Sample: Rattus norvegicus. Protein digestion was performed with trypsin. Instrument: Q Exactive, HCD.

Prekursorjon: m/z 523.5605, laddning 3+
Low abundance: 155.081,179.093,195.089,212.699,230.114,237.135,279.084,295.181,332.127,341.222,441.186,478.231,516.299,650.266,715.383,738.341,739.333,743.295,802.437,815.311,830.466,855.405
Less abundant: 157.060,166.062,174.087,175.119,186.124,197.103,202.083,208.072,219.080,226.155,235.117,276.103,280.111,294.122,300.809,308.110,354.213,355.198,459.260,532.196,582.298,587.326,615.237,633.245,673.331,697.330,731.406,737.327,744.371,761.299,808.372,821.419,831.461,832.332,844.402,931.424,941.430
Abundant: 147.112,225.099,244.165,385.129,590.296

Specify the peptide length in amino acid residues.
The peptide is 13 residues long.

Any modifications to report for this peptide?
Yes; carbamidomethylation on C3 and oxidation on M8.

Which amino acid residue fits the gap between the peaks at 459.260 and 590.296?
Gap of 131.036 observed, consistent with residue mass 131.040 for methionine (M).

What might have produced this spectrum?
SHC[Carbamidomethyl]FTQAM[Oxidation]MSQPK
Match probability: 98%
Competing matches: none in contention

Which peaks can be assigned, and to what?
147.112: y1
197.103: a2
219.080: AM[Oxidation] internal
225.099: b2
226.155: y2-H2O
230.114: TQ internal
244.165: y2
279.084: M[Oxidation]M internal
354.213: y3-H2O
355.198: y3-NH3
385.129: b3
459.260: y4
532.196: b4
590.296: y5
615.237: b5-H2O
633.245: b5
673.331: y6-CH4SO
737.327: y6
743.295: b6-H2O
744.371: y7-CH4SO
761.299: b6
808.372: y7
815.311: b7-NH3
832.332: b7

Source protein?
Phosphatidylethanolamine N-methyltransferase (Pemt, Q08388), residues 68 to 80.

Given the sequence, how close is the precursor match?
The computed m/z is 523.5600; the error is therefore +1.0 ppm.

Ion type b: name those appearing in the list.
b2, b3, b4, b5, b6 and b7.